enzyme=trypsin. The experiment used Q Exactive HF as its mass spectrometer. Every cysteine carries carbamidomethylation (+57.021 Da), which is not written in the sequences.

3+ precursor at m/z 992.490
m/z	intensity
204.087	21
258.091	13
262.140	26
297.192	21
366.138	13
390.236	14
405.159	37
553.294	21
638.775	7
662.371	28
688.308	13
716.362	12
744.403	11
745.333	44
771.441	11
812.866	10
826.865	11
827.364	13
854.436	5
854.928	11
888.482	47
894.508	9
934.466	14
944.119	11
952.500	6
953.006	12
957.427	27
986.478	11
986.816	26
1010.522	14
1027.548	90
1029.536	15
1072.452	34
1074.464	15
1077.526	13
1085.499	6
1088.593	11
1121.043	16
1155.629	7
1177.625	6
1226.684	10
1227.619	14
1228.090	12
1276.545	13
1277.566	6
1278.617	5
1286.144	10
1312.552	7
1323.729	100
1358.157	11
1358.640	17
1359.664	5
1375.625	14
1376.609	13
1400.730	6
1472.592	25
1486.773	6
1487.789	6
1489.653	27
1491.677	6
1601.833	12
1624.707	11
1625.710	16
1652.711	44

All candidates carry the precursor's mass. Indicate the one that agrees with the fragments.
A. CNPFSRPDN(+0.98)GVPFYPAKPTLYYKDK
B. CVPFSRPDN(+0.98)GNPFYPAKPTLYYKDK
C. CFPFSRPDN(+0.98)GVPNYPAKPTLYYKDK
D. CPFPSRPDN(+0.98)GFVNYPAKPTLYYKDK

Chosen: D (CPFPSRPDN(+0.98)GFVNYPAKPTLYYKDK). Tally of matched b and y ions: 14 for A, 15 for B, 18 for C and 25 for D.

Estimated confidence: very strong, 99%
Peaks accounted for: 258.091 = b2, 262.140 = y2, 297.192 = int. PAK, 390.236 = y3, 405.159 = b3, 553.294 = y4, 638.775 = b11(2+), 662.371 = y11(2+), 688.308 = b12(2+), 716.362 = y5, 745.333 = b6, 826.865 = b14(2+), 827.364 = b14(2+) 13C, 952.500 = y16(2+), 953.006 = y16(2+) 13C, 957.427 = b8, 986.478 = precursor-18(3+), 986.816 = precursor-17(3+), 1010.522 = y8-17, 1027.548 = y8, 1072.452 = b9, 1155.629 = y9, 1226.684 = y10, 1276.545 = b11, 1286.144 = y22(2+), 1323.729 = y11, 1359.664 = y23(2+), 1375.625 = b12, 1486.773 = y12, 1487.789 = y12 13C, 1489.653 = b13, 1652.711 = b14